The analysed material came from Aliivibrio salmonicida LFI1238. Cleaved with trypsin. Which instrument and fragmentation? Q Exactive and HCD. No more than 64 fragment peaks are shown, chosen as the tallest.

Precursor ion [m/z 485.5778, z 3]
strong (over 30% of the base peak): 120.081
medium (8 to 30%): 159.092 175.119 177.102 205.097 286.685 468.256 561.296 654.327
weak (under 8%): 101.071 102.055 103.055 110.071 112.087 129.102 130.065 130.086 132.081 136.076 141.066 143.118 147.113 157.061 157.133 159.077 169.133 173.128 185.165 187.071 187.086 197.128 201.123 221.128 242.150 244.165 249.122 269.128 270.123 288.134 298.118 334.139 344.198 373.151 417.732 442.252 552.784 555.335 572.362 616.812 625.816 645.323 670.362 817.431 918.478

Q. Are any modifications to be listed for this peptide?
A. Negative.

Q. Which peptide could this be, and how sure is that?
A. FGEWTFDIQRR (prob. 0.99)

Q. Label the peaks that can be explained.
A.
* 101.071 = immonium Q
* 102.055 = immonium E
* 112.087 = immonium R-NH3
* 120.081 = immonium F
* 159.077 = internal-GE-CO
* 159.092 = immonium W
* 175.119 = y1
* 177.102 = a2
* 187.071 = internal-GE
* 187.086 = b2-H2O
* 205.097 = b2
* 221.128 = internal-TF-CO
* 242.150 = internal-IQ
* 249.122 = internal-TF
* 270.123 = internal-WT-H2O
* 286.685 = y4^2
* 288.134 = internal-WT
* 334.139 = b3
* 344.198 = y5^2
* 373.151 = internal-GEW
* 417.732 = y6^2
* 442.252 = y3-NH3
* 468.256 = y7^2
* 552.784 = y8-NH3^2
* 555.335 = y4-NH3
* 561.296 = y8^2
* 572.362 = y4
* 616.812 = y9-H2O^2
* 625.816 = y9^2
* 645.323 = y10-H2O^2
* 654.327 = y10^2
* 670.362 = y5-NH3
* 817.431 = y6-NH3
* 918.478 = y7-NH3

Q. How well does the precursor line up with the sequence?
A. A theoretical m/z of 485.5774 puts the error at +0.9 ppm.

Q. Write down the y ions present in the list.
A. y1, y4, y5, y6, y7, y8, y9 and y10.

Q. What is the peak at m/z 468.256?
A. The peak at m/z 468.256 comes from y7^2, that is, the last 7 residues (TFDIQRR), charge 2+.